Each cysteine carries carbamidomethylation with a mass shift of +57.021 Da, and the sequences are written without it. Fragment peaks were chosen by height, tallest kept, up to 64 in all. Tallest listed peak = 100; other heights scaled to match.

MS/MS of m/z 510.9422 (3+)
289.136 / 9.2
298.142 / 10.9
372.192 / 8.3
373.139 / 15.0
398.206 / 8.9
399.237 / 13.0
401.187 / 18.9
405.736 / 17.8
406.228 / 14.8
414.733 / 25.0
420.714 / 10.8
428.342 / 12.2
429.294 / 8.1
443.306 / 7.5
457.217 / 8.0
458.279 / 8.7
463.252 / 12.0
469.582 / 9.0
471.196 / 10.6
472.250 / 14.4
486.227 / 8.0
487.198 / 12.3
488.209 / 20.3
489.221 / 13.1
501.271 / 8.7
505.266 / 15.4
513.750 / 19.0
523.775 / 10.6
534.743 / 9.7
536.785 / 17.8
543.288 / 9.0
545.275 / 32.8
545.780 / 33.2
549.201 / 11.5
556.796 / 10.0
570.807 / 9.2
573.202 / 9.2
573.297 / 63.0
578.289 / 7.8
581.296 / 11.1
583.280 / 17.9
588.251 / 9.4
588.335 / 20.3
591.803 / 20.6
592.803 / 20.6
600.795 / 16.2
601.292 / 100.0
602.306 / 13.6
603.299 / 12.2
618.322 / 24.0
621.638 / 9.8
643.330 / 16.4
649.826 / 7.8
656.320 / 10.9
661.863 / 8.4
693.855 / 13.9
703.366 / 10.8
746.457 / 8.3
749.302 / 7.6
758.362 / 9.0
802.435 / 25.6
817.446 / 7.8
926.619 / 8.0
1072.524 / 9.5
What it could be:
1. RDESLKVDEQLAK (very strong)
Calculated mass: 1529.8049 Da | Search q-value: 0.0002 | Protein: Annexin A3 (ANXA3, A0AC11B6B5) | Location: 164-176 | Taxon: Ovis aries | Precursor neutral mass: 1529.805 Da | Order not fixed by the main ion series: R1-S4, L11-K13
Marked peaks:
  588.335 y5+
  703.366 y6+
  802.435 y7+
  488.209 b4+
  601.292 b5+
  414.733 b7++
  472.250 b8++
  1072.524 b9+
  600.795 b10++
  583.280 b5-H2O+
  573.297 a5+
  505.266 parent-NH3+++

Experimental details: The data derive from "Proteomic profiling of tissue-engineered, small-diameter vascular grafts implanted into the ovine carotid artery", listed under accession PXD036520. Source species: Ovis aries. Peptides were produced with trypsin as the protease. Note that the instrument was timsTOF Pro.